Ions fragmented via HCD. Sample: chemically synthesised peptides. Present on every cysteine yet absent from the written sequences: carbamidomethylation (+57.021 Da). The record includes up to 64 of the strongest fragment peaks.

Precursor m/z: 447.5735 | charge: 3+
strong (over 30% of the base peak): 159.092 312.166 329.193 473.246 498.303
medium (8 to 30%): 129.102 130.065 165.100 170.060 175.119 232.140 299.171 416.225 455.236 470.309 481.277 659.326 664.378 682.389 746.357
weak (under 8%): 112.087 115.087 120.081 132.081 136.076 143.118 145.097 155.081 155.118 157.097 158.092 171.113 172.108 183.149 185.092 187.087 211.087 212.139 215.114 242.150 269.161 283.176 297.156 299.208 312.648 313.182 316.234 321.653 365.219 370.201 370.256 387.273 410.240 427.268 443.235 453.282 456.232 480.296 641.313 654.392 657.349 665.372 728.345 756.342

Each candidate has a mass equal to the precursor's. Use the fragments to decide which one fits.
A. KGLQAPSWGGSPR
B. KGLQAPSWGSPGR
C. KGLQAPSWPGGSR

The answer is B, KGLQAPSWGSPGR. Totals of matched b and y ions: 9 for A, 12 for B and 8 for C.

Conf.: very strong
Marked peaks:
112.087,imm. R-17
143.118,internal GL-28
155.081,internal PG
157.097,internal PS-28
158.092,y1-17
159.092,imm. W
165.100,y3^2
171.113,internal GL
175.119,y1
185.092,internal PS
215.114,y2-17
232.140,y2
242.150,internal LQ
297.156,internal QAP
299.171,internal GLQ
299.208,b3
312.166,y3-17
321.653,y6-17^2
329.193,y3
410.240,b4-17
416.225,y4
427.268,b4
455.236,y5-18
470.309,a5
473.246,y5
480.296,b5-18
481.277,b5-17
498.303,b5
641.313,y6-18
654.392,a7
659.326,y6
664.378,b7-18
682.389,b7
728.345,y7-18
746.357,y7